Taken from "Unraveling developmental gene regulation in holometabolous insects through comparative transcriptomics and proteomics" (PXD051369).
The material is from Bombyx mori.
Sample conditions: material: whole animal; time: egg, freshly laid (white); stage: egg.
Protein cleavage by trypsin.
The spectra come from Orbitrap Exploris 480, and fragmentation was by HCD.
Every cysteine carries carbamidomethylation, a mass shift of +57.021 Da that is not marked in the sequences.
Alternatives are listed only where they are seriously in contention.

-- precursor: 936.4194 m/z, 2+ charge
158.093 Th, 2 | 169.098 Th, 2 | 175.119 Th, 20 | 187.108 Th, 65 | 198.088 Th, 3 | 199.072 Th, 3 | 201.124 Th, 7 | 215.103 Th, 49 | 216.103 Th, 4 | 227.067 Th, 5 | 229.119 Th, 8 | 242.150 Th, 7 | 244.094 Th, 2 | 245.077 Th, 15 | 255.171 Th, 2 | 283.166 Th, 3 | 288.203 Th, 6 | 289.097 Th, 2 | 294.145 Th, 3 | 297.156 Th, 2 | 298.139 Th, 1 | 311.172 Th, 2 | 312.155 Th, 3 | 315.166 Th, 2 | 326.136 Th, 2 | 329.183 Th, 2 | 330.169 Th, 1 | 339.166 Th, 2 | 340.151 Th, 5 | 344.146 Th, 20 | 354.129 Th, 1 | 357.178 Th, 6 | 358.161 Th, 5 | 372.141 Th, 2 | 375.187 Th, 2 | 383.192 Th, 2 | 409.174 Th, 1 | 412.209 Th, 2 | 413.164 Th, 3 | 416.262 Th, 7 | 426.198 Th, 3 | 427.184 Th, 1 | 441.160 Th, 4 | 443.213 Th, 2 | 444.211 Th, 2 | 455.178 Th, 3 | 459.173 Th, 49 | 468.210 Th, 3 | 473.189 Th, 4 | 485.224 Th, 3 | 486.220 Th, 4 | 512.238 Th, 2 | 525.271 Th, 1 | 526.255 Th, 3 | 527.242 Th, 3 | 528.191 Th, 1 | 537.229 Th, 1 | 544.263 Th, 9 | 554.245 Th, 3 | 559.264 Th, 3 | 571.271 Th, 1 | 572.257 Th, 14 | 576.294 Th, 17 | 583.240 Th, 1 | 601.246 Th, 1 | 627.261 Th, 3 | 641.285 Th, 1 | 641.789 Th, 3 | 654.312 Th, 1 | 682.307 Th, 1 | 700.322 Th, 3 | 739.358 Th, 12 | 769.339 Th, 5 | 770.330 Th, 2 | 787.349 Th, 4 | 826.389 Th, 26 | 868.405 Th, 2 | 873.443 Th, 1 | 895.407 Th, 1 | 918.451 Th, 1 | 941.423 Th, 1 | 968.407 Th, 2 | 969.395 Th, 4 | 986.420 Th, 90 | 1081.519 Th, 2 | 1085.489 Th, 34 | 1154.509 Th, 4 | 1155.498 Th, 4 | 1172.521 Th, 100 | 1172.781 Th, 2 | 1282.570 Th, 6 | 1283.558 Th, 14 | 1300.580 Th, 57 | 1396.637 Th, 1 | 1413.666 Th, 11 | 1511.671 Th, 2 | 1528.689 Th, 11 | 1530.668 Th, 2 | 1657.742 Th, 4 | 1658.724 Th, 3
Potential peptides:
* DVEDLQSVCSYCQLR	0.99
Modified residues: only the fixed ones; Theoretical neutral mass: 1870.8189 Da; Bond coverage: 13 of 14; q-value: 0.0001; Residues the ladder does not order: D1-V2
Ion assignments:
158.093 → y1-NH3+
175.119 → y1+
187.108 → a2+
201.124 → internal VE-CO
215.103 → b2+
227.067 → internal ED-H2O
229.119 → internal VE
242.150 → internal LQ
245.077 → internal ED
288.203 → y2+
289.097 → internal CQ
297.156 → internal QSV-H2O
311.172 → internal LQS-H2O
315.166 → internal QSV
326.136 → b3-H2O+
329.183 → internal LQS
340.151 → internal EDL-H2O
344.146 → b3+
357.178 → internal DLQ
358.161 → internal EDL
416.262 → y3+
441.160 → b4-H2O+
444.211 → internal DLQS
459.173 → b4+
486.220 → internal EDLQ
544.263 → a5+
554.245 → b5-H2O+
559.264 → y4-NH3+
572.257 → b5+
576.294 → y4+
641.789 → y10-H2O++
682.307 → b6-H2O+
700.322 → b6+
739.358 → y5+
769.339 → b7-H2O+
787.349 → b7+
826.389 → y6+
868.405 → b8-H2O+
968.407 → y7-H2O+
969.395 → y7-NH3+
986.420 → y7+
1085.489 → y8+
1154.509 → y9-H2O+
1155.498 → y9-NH3+
1172.521 → y9+
1282.570 → y10-H2O+
1283.558 → y10-NH3+
1300.580 → y10+
1396.637 → y11-NH3+
1413.666 → y11+
1511.671 → y12-NH3+
1528.689 → y12+
1657.742 → y13+